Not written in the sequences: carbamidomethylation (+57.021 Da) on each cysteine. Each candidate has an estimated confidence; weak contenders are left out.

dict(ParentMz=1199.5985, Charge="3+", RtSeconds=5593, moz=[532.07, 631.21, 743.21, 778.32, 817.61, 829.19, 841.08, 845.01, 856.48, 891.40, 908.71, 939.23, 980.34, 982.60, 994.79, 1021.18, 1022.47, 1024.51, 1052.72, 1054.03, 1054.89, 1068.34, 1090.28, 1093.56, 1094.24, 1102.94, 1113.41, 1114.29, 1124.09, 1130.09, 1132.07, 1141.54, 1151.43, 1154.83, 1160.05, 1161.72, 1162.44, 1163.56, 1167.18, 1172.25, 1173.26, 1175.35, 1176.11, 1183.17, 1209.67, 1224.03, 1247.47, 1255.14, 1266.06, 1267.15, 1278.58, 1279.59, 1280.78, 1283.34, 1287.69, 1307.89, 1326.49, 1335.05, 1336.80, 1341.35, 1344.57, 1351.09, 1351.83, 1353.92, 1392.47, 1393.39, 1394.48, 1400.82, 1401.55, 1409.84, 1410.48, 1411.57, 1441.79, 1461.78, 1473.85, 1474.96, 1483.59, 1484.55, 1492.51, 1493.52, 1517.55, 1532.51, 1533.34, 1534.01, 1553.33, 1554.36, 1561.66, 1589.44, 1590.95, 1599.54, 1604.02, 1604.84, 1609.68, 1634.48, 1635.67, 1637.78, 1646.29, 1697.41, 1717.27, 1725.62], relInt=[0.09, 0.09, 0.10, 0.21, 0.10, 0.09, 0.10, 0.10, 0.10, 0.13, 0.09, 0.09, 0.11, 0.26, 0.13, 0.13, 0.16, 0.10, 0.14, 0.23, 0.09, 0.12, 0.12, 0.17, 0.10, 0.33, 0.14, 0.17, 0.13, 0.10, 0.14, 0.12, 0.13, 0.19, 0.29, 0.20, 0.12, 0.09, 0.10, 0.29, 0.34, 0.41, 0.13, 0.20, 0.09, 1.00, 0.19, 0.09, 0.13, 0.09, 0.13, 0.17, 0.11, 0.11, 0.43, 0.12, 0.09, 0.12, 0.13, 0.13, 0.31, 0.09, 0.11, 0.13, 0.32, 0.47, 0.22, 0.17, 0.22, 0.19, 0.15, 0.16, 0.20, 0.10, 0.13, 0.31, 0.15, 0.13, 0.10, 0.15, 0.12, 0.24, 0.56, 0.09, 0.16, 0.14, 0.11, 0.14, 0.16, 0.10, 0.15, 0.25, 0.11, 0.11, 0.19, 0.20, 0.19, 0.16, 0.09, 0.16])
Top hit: ASMVPSTYHSVSPPGYTILDVDANAMLFVGGLTGK isolated at M+1 [favoured, 75%]; ASMVPSTYHSVSPPGYTILDVDAN[Deamidated]AMLFVGGLTGK [outside chance, 10%]
The extra dalton could be deamidation or an isotope peak.
Labelled peaks (first sequence): 532.07 = y6, 631.21 = y7, 778.32 = y8, 891.40 = y9, 1022.47 = y10, 1093.56 = y11, 1278.58 = y13, 1393.39 = y14, 1492.51 = y15, 1175.35 = y23++, 1461.78 = y28++, 1102.94 = y32+++, 1247.47 = b12, 1344.57 = b13, 1052.72 = b20++, 1287.69 = b25++, 1409.84 = b27++, 1646.29 = b32++, 1326.49 = b13-H2O, 1394.48 = y14 isotope

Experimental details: Digestion enzyme: trypsin. Tandem mass spectra were obtained by CID. Fragment m/z values are accurate only to about 0.5.